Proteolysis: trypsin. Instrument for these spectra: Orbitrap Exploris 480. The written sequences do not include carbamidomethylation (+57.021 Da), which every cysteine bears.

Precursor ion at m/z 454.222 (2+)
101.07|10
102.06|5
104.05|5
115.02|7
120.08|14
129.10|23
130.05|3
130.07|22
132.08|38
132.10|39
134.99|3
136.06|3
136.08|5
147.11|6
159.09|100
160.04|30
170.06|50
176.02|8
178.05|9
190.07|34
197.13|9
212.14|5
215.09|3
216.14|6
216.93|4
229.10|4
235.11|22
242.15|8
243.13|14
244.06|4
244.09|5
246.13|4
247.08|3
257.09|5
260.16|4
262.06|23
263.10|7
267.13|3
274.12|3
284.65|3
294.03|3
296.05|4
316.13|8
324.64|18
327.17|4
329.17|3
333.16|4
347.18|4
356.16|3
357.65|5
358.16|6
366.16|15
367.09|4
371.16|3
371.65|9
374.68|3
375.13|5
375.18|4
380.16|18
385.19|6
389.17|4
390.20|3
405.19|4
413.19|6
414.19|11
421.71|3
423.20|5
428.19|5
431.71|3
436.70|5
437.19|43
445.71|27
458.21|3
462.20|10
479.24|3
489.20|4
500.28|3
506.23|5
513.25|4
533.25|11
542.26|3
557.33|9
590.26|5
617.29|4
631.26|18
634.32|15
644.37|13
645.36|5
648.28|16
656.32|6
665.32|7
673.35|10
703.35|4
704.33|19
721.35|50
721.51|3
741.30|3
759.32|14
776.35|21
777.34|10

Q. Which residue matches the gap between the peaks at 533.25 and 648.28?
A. A gap of 115.03 fits aspartate (D), residue mass 115.03.

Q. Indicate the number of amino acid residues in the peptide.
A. Residue count: 7.

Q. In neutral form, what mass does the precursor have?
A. Take the m/z, subtract 1.00728, multiply what remains by 2, and you get 906.429 Da.

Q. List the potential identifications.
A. WSKMDQL
Chance of being right: 0.99

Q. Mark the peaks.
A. y1 132.10 | y2 260.16 | y3 375.18 | y4 506.23 | y5 634.32 | y6 721.35 | b2 274.12 | b4 533.25 | b4 2+ 267.13 | b5 648.28 | b5 2+ 324.64 | b6 776.35 | y2-H2O 242.15 | y2-NH3 243.13 | y3-NH3 358.16 | y4-NH3 489.20 | y5-NH3 617.29 | y6-H2O 703.35 | y6-NH3 704.33 | b3-NH3 385.19 | b5-NH3 631.26 | b5-NH3 2+ 316.13 | b6-NH3 759.32 | b6-NH3 2+ 380.16 | a2 246.13 | precursor-NH3 2+ 445.71 | int. SK 216.14 | int. DQ 244.09 | int. MD 247.08 | int. SKM-H2O 329.17 | int. SKM 347.18 | int. SKMD 462.20 | immonium Q 101.07 | immonium M 104.05 | immonium W 159.09

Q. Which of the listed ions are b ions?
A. b2, b4, b5 and b6.

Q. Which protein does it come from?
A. Chromogranin-A (CHGA, P10645), residues 342 to 348.

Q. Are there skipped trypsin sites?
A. 1, namely after K3.

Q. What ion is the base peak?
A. The ion immonium W gives the peak at m/z 159.09; it corresponds to the immonium ion of tryptophan.